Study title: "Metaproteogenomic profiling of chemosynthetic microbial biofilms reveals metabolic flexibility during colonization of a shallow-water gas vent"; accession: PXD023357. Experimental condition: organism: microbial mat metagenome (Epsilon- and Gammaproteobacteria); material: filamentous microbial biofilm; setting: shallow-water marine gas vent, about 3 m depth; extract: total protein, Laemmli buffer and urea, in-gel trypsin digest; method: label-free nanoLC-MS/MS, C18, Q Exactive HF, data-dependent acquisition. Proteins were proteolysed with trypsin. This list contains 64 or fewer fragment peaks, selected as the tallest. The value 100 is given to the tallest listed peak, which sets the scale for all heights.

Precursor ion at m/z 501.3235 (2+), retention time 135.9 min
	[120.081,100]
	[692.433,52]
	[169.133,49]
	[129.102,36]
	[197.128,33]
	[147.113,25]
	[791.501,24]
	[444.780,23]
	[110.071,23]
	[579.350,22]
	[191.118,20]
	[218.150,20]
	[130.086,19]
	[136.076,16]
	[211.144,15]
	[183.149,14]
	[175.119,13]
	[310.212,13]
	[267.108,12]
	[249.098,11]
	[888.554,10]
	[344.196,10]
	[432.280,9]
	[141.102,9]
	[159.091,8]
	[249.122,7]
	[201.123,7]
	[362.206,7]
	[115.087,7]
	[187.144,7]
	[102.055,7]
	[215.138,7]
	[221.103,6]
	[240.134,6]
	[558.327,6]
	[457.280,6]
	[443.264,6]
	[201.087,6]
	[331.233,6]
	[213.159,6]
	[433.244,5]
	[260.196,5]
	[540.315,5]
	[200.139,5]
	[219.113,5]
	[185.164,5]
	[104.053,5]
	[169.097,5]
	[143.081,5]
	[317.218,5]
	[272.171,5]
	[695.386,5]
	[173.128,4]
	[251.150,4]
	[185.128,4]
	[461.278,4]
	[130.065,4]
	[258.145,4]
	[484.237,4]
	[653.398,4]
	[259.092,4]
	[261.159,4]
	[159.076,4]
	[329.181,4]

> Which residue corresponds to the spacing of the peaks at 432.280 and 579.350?
The gap equals 147.070 and corresponds to phenylalanine (F), which has a residue mass of 147.068.

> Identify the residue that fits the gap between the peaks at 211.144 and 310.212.
Delta = 99.068; match: valine (V) (residue mass 99.068).

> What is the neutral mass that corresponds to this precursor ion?
1000.632 Da, i.e. (m/z − 1.00728) × 2.

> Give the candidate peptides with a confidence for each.
LPVIFTIAK (confidence 99%)

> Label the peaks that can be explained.
immonium F at 120.081, y1-H2O+ at 129.102, y1-NH3+ at 130.086, y1+ at 147.113, int. PV-CO at 169.133, a2+ at 183.149, int. IA at 185.128, int. VI-CO at 185.164, int. TI-CO at 187.144, int. PV at 197.128, y2-H2O+ at 200.139, y2-NH3+ at 201.123, b2+ at 211.144, int. VI at 213.159, int. TI at 215.138, y2+ at 218.150, int. FT at 249.122, int. IF at 261.159, b3+ at 310.212, y3+ at 331.233, int. IFT-H2O at 344.196, int. IFT at 362.206, y4+ at 432.280, int. FTIA at 433.244, y8++ at 444.780, int. PVIF at 457.280, int. VIFT at 461.278, int. PVIFT at 558.327, y5+ at 579.350, b6-H2O+ at 653.398, y6+ at 692.433, y7+ at 791.501, y8+ at 888.554

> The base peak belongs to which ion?
m/z 120.081 is assigned as immonium F, that is, the immonium ion of phenylalanine.

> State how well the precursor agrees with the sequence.
The deviation from the calculated m/z of 501.3233 is +0.3 ppm.

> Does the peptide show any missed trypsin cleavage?
Missed sites: 0.

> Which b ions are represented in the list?
b2 and b3.